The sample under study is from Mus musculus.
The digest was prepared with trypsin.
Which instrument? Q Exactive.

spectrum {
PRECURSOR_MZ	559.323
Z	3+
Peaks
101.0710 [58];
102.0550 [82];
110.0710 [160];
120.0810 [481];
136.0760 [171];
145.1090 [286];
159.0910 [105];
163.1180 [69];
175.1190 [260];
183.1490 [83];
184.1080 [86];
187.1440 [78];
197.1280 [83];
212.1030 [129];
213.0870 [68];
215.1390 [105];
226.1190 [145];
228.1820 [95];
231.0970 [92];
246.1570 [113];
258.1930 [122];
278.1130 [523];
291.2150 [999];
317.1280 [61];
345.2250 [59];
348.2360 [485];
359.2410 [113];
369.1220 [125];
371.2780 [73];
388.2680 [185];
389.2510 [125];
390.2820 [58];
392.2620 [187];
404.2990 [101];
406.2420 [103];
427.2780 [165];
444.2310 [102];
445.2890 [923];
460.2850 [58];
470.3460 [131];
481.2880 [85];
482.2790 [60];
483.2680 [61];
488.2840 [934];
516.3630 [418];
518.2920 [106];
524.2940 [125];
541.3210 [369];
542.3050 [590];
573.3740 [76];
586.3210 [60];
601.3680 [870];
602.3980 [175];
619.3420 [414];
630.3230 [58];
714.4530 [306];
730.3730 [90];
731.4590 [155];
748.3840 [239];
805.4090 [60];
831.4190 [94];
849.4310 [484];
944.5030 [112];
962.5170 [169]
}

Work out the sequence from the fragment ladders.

Precursor (3+) at m/z 559.323: neutral mass 1674.947 Da.

For the y series, read from the C-terminus and start from water plus a proton (19.018):
y1 175.1190: +156.1012 = R
y3 389.2510: +214.1320 = a gap that could be L/I + T
y4 518.2920: +129.0410 = E
y5 619.3420: +101.0500 = T
y6 748.3840: +129.0420 = E
y7 849.4310: +101.0470 = T
y8 962.5170: +113.0860 = L/I
Gap between the last y ion and the whole peptide (MH+): 713.44 = a gap, left open

b ions in order from the N-terminus, measured from a proton (1.007):
b1 246.1570: +245.1497 = T with the terminal +144.10
b2 359.2410: +113.0840 = L/I
b3 488.2840: +129.0430 = E
b4 601.3680: +113.0840 = L/I
b5 714.4530: +113.0850 = L/I

Putting the steps together: [iTRAQ4plex]-TLELLLTETE[214.1320 Da]R. This is not a full sequence. Any L could be I.

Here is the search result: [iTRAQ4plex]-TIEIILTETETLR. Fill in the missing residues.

TL weighs 214.132, for the gap of 214.1320.
Peptide mass: 1674.953 Da (calculated).

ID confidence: firm, 99%
Matched peaks: 175.12 y1; 389.25 y3; 518.29 y4; 619.34 y5; 748.38 y6; 849.43 y7; 962.52 y8; 246.16 b1; 359.24 b2; 488.28 b3; 601.37 b4; 714.45 b5; 730.37 y6-H2O; 831.42 y7-H2O; 944.50 y8-H2O; 460.29 a3; 573.37 a4; 102.06 E immonium; 145.11 cleaved tag